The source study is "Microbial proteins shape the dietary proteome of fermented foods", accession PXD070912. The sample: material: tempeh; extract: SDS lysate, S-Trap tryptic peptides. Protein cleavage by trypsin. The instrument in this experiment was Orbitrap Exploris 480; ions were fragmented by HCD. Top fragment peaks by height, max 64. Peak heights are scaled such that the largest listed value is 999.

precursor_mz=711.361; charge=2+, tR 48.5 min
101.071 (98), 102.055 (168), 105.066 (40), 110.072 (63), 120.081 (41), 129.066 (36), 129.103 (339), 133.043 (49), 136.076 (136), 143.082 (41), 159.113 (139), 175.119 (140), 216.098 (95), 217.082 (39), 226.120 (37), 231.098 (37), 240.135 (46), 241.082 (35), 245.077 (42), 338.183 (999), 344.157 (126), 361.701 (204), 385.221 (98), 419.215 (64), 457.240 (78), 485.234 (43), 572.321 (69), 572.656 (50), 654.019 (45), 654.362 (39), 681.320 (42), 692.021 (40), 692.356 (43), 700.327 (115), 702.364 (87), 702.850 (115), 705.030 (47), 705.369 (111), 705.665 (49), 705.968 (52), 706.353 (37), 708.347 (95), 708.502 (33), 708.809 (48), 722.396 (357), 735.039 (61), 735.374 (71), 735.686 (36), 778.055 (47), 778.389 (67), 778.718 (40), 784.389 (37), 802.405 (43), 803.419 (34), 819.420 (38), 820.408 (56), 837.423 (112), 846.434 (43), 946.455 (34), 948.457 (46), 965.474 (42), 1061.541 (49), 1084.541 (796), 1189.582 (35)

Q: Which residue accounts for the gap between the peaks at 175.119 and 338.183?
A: The residue mass of tyrosine (Y) is 163.063, which matches the gap of 163.064.

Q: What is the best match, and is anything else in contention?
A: SQQLQN[Deamidated]LRDYR
Confidence: almost certain

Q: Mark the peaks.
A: Q immonium at 101.071 | Y immonium at 136.076 | y1 at 175.119 | b2 at 216.098 | y2 at 338.183 | b3 at 344.157 | y5 2+ at 361.701 | internal N[Deamidated]LR at 385.221 | y6 2+ at 419.215 | b4 at 457.240 | internal QLQN[Deamidated] at 485.234 | b6 at 700.327 | precursor-NH3 2+ at 702.850 | y5-NH3 at 705.369 | y5 at 722.396 | y6 at 837.423 | y7-NH3 at 948.457 | y7 at 965.474 | y8-NH3 at 1061.541 | b9 at 1084.541

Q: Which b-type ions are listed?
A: b2, b3, b4, b6 and b9.